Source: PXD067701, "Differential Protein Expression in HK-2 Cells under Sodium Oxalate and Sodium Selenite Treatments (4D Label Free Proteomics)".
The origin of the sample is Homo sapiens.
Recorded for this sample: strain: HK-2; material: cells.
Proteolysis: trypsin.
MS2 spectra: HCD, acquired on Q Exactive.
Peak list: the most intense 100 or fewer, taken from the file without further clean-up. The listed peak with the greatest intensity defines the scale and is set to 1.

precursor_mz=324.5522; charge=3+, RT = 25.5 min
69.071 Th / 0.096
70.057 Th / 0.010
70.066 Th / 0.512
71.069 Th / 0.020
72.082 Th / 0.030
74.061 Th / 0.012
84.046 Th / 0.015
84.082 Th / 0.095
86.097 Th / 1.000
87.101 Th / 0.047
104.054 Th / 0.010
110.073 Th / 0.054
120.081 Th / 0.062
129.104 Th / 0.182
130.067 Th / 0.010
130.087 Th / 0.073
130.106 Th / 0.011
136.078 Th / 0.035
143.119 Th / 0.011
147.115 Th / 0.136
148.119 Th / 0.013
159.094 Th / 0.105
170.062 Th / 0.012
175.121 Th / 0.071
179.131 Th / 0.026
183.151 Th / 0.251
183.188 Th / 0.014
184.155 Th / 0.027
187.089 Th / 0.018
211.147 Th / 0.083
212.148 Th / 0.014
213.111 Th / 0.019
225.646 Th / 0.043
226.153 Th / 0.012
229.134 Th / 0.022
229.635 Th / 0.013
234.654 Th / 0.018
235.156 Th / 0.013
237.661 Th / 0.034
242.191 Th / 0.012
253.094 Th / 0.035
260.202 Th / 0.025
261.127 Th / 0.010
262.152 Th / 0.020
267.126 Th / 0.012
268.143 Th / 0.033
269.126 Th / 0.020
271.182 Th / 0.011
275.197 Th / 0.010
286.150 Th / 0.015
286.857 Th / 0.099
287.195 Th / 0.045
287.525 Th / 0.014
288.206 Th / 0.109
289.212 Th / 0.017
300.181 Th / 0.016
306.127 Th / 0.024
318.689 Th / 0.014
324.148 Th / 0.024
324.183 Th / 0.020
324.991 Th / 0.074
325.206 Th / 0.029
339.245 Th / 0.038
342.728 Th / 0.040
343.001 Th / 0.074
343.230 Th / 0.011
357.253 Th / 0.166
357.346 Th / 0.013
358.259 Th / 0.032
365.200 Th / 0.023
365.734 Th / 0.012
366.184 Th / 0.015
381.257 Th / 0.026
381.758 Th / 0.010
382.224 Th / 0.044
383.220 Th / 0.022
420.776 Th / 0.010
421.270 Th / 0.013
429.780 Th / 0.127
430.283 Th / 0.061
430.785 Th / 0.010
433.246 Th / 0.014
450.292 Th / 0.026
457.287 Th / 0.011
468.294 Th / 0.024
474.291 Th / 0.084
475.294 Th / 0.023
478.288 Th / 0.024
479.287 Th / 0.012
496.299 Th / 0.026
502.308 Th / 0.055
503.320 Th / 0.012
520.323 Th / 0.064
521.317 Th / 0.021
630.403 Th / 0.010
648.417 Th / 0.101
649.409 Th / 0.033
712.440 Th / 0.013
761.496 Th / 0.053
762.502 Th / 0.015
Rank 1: IPIKYPLK
Match confidence: almost certain, 99%
Close rivals: nothing close
PTMs: none | Theoretical neutral mass: 970.6215 Da | Explained intensity: 66% | Bond coverage: 7 of 7 | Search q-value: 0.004 | Protein: Isoleucine--tRNA ligase, cytoplasmic (IARS1, P41252) | Position in protein: 841-848 | Protein's organism: Homo sapiens | Cleavage: one end was not made by the enzyme
Explained peaks:
imm(P) 70.066
imm(P)+i 71.069
y(1)(2+) 74.061
imm(K-17) 84.082
imm(L/I) 86.097
imm(L/I)+i 87.101
y(1)-18 129.104
y(1)-17 130.087
y(1)-18+i 130.106
imm(Y) 136.078
y(1) 147.115
y(1)+i 148.119
y(3)(2+) 179.131
a(2) 183.151
a(2)+i 184.155
b(2) 211.147
b(2)+i 212.148
y(2)-18 242.191
y(2) 260.202
int. YP 261.127
y(7)(3+) 286.857
y(3)-18 339.245
y(3) 357.253
y(3)+i 358.259
y(6)(2+) 381.257
y(6)(2+)+i 381.758
y(7)-17(2+) 421.270
y(7)(2+) 429.780
y(7)(2+)+i 430.283
y(7)(2+)+2i 430.785
y(4)-18 502.308
y(4) 520.323
y(5) 648.417
b(6) 712.440
y(6) 761.496
y(6)+i 762.502